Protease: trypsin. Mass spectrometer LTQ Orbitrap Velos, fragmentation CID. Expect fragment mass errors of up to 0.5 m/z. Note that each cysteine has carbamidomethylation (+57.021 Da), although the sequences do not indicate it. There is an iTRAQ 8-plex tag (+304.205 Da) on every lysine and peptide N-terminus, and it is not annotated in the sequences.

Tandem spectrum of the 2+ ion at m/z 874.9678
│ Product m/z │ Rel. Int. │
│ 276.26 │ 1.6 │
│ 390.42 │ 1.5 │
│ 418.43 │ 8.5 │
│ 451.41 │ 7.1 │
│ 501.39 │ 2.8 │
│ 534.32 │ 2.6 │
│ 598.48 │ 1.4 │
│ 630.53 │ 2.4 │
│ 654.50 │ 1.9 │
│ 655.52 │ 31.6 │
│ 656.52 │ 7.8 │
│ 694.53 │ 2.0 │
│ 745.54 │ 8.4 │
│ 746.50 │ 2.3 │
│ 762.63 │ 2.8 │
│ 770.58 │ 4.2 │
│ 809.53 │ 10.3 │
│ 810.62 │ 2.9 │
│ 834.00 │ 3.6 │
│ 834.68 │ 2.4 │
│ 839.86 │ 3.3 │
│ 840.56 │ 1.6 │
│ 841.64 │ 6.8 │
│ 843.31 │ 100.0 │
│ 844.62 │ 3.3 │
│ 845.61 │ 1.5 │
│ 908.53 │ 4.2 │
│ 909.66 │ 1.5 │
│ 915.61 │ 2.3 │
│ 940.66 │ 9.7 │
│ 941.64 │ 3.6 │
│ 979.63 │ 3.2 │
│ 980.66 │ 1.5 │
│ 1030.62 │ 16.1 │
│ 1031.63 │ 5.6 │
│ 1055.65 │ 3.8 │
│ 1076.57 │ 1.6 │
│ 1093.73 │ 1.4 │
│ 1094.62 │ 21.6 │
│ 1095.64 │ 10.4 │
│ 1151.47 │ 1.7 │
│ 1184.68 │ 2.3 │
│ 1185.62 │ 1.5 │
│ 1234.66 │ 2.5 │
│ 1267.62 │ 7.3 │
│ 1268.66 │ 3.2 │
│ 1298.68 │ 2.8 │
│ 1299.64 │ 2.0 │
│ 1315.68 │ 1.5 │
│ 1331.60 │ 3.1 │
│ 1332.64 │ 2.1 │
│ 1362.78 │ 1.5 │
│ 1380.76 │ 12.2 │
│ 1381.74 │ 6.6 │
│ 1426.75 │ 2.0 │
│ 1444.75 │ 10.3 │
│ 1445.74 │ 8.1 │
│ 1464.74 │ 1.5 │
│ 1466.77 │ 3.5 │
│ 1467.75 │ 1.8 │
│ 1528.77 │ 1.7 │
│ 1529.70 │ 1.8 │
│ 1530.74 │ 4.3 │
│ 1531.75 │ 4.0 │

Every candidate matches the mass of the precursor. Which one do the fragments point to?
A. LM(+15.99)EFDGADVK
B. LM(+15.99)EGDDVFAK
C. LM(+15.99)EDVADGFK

It's C: LM(+15.99)EDVADGFK. b and y ions with a match: 9 for A, 7 for B and 17 for C.

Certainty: 0.99
Fragment matches: 390.42 [a1], 418.43 [b1], 451.41 [y1], 598.48 [y2], 655.52 [y3], 656.52 [y3 M+1], 770.58 [y4], 809.53 [b4], 810.62 [b4 M+1], 841.64 [y5], 908.53 [b5], 909.66 [b5 M+1], 940.66 [y6], 941.64 [y6 M+1], 979.63 [b6], 980.66 [b6 M+1], 1055.65 [y7], 1094.62 [b7], 1095.64 [b7 M+1], 1184.68 [y8], 1185.62 [y8 M+1], 1298.68 [b9], 1299.64 [b9 M+1]